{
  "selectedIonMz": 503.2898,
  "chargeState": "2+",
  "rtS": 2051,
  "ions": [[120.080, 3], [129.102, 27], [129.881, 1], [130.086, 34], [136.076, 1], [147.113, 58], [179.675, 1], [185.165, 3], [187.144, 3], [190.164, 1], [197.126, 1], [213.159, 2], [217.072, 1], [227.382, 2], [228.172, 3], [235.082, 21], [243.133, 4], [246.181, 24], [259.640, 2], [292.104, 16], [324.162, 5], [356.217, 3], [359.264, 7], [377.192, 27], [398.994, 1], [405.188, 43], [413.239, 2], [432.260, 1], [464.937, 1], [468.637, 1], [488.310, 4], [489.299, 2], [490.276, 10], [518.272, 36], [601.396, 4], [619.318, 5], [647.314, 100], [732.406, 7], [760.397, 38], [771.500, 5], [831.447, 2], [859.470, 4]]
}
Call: TRM(ox)IEIVK, probability 95%
Molecular formula: C43H80N12O13S; Precursor error: -3.8 ppm; Share of listed intensity explained: 87%; Bonds covered: 5 of 7; Source protein: 25S rRNA (cytosine(2870)-C(5))-methyltransferase (NOP2, P40991); Protein positions: 202-209; Species: Saccharomyces cerevisiae
Interpreted peaks: 129.102 [y1-18], 130.086 [y1-17], 147.113 [y1], 185.165 [int. IV-28], 213.159 [int. IV], 228.172 [y2-18], 243.133 [int. IE], 246.181 [y2], 259.640 [b4(2+)], 324.162 [b5(2+)], 356.217 [int. IEI], 359.264 [y3], 377.192 [a3], 405.188 [b3], 488.310 [y4], 490.276 [a4], 518.272 [b4], 601.396 [y5], 619.318 [a5], 647.314 [b5], 732.406 [a6], 760.397 [b6], 859.470 [b7]

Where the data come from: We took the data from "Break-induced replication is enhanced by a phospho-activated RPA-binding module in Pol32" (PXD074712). The study covers Escherichia coli and Saccharomyces cerevisiae. Sample conditions: material: recombinant Trx-Pol32 RBM (aa 248-264) fusion protein expressed in E. coli; treatment: in vitro kinase reaction with TAP-tagged Cdc7. The proteins underwent trypsin digestion. Setup: Orbitrap Exploris 480, HCD.